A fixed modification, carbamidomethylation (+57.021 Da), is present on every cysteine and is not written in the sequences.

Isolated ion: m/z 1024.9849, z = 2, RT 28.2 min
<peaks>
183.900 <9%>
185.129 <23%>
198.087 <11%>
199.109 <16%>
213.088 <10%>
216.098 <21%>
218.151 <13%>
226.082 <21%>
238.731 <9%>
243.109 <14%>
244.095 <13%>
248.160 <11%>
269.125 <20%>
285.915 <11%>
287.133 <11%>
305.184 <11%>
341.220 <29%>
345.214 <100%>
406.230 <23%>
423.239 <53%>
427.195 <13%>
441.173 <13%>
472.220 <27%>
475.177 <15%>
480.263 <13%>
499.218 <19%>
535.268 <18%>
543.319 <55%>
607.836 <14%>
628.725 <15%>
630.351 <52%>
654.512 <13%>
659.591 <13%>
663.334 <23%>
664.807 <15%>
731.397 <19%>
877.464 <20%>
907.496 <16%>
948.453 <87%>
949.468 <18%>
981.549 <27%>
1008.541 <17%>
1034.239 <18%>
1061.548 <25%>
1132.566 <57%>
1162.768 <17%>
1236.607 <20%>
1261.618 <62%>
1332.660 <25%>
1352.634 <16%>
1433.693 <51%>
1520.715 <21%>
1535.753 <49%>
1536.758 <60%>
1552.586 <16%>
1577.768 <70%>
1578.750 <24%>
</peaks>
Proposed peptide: ASQNAGSTAEALGCTSPTPTK
ID confidence: 0.99
Explained intensity: 53%; Cleavages seen: 14 of 20; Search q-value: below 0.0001; Source protein: EF-hand domain-containing protein (LMXM_36_6730, E9AUA8)
Ions assigned: 345.214 is y3 | 948.453 is y9 | 1577.768 is y16 | 1261.618 is y12 | 1132.566 is y11 | 543.319 is y5 | 630.351 is y6 | 1433.693 is y14 | 472.220 is b5 | 1061.548 is y10 | 1332.660 is y13 | 185.129 is internal AL | 216.098 is internal SQ | 1520.715 is y15 | 269.125 is b3-18 | 731.397 is y7 | 199.109 is internal PT | 243.109 is internal QN | 248.160 is y2 | 287.133 is b3 | 198.087 is internal SQ-18

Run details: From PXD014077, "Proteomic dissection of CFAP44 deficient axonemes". Derived from Leishmania mexicana MHOM/GT/2001/U1103. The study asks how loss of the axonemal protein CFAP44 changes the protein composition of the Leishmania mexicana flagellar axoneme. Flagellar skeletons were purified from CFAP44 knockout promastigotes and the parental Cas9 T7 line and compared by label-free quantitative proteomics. Sample conditions: strain: MHOM/GT/2001/U1103 Cas9 T7; material: flagellar skeletons (axonemes) of promastigotes; genotype: parental (Cas9 T7); extract: detergent- and salt-insoluble flagellar skeleton fraction. The peptides result from digestion with trypsin. Fragmentation was carried out by HCD, with Q Exactive as the instrument.